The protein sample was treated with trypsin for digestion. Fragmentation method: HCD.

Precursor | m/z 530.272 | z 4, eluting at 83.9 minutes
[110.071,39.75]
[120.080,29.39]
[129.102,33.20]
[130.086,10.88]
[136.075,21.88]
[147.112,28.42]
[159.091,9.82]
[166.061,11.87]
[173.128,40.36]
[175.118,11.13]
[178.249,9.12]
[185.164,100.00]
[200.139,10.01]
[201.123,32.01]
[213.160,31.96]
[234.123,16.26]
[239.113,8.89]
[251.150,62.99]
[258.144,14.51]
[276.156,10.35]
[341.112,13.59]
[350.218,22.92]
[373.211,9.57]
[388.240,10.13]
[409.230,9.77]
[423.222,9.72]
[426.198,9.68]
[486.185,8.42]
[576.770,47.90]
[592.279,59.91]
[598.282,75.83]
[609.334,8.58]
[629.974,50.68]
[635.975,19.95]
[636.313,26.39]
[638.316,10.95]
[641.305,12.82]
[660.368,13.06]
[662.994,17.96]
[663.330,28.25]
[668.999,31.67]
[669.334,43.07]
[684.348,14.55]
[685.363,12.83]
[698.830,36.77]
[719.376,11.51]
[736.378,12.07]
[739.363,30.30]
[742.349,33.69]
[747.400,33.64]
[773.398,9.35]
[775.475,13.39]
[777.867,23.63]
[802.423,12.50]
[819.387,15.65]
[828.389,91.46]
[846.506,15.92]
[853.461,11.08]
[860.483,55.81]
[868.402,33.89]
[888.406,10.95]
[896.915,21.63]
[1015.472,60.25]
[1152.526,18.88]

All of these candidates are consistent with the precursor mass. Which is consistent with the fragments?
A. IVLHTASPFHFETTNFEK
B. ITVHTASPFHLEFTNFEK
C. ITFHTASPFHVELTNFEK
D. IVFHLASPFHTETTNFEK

Option A: IVLHTASPFHFETTNFEK. The b and y ions that match come to 18 for A, 5 for B, 6 for C and 9 for D.

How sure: 0.99
Assigned peaks: a2 = 185.164, y14 2+ = 828.389, y15 3+ = 598.282, int LH = 251.150, y8 = 1015.472, y9 2+ = 576.770, y17 3+ M+1 = 669.334, H immonium = 110.071, y11 2+ = 698.830, y7 = 868.402, y12 2+ = 742.349, y1-H2O = 129.102, b2 = 213.160, y17 3+ = 668.999, y6 = 739.363, F immonium = 120.080, y1 = 147.112, y16 3+ M+1 = 636.313, y13 2+ = 777.867, int VLH = 350.218, y15 2+ = 896.915, y16 3+ = 635.975, y9 = 1152.526, y14-H2O 2+ = 819.387, y2-H2O = 258.144, y10-H2O 2+ = 641.305, y5 = 638.316, y15-NH3 2+ = 888.406, y1-NH3 = 130.086, y2 = 276.156, y3 = 423.222, int HT = 239.113